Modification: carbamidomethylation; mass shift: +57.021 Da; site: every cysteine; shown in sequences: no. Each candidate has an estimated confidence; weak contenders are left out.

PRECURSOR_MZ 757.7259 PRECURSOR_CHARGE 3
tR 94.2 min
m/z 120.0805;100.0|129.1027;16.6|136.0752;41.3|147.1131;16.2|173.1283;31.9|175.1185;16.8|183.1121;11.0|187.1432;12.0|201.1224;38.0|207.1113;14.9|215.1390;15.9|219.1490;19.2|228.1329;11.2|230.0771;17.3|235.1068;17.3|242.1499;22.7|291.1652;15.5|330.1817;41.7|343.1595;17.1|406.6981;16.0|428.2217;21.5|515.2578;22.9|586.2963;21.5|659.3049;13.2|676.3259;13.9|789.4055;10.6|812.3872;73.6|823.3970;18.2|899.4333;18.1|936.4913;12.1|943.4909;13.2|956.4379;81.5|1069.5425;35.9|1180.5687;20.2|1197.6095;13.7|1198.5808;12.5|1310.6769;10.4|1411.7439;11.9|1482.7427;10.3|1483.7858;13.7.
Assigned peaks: 147.11: y(1), 291.17: y(3), 428.22: y(4), 515.26: y(5), 586.30: y(6), 812.39: y(8), 406.70: y(8)²⁺, 899.43: y(9), 956.44: y(10), 1069.54: y(11), 1197.61: y(12), 1310.68: y(13), 1411.74: y(14), 1482.74: y(15), 201.12: b(2), 676.33: b(6), 789.41: b(7), 129.10: y(1)-H2O, 1180.57: y(12)-NH3, 183.11: b(2)-H2O, 330.18: b(3)-H2O, 659.30: b(6)-NH3, 943.49: b(9)-H2O, 173.13: a(2), 187.14: internal TL-CO, 207.11: internal SF-CO, 215.14: internal TL, 228.13: internal NI, 230.08: internal DN, 235.11: internal SF, 242.15: internal LQ, 343.16: internal DNI, 120.08: immonium F
Possible identities:
1. ISFVDNIATLQLGSPEASHSGK 99%
PTMs: none
Calculated monoisotopic mass: 2270.1543 Da
Precursor mass error: +0.7 ppm
Bond coverage: 15 of 21
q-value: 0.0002

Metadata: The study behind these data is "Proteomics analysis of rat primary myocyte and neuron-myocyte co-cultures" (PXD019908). Organism: Rattus norvegicus. Recorded for this sample: material: neonatal cardiomyocyte and sympathetic neuron co-culture cells; treatment: co-culture with sympathetic stellate neurons. Protein cleavage by trypsin. Data acquired on Q Exactive.